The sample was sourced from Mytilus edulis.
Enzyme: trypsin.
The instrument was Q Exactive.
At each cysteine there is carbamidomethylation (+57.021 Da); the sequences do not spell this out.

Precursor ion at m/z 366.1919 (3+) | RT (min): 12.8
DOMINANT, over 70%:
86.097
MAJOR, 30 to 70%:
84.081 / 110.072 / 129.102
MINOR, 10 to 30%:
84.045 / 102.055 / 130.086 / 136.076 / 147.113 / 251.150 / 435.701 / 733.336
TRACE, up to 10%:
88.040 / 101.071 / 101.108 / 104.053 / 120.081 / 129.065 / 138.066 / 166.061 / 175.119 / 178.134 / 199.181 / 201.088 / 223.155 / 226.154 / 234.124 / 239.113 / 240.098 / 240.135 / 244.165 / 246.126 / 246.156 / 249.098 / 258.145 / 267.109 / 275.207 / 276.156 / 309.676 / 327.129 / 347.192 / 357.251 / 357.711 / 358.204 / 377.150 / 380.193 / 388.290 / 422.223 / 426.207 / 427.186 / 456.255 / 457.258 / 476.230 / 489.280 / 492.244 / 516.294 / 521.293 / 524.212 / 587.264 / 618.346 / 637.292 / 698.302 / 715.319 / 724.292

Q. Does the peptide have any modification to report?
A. No modification to report.

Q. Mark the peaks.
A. 147.113 y1 +K; 276.156 y2 +E; 347.192 y3 +A; 476.230 y4 +E; 733.336 y6 +EQ; 435.701 y7^2+ +H; 492.244 y8^2+ +L; 129.102 y1-18; 130.086 y1-17; 258.145 y2-18; 587.264 y5-17; 715.319 y6-18; 427.186 y7-17^2+; 199.181 a2; 201.088 int(EA); 223.155 int(LH-28); 239.113 int(HE-28); 249.098 int(HE-18); 251.150 int(LH); 267.109 int(HE); 380.193 int(LHE); 524.212 int(HEQE); 84.045 imm(E-18); 84.081 imm(K-17); 86.097 imm(L/I); 101.071 imm(Q); 101.108 imm(K); 102.055 imm(E); 110.072 imm(H)

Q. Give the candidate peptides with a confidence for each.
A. ILHEQEAEK
Match probability: 0.99

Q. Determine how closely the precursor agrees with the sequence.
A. Using the theoretical m/z of 366.1926, one obtains an error of -2.0 ppm.

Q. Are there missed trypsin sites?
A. Count: 0.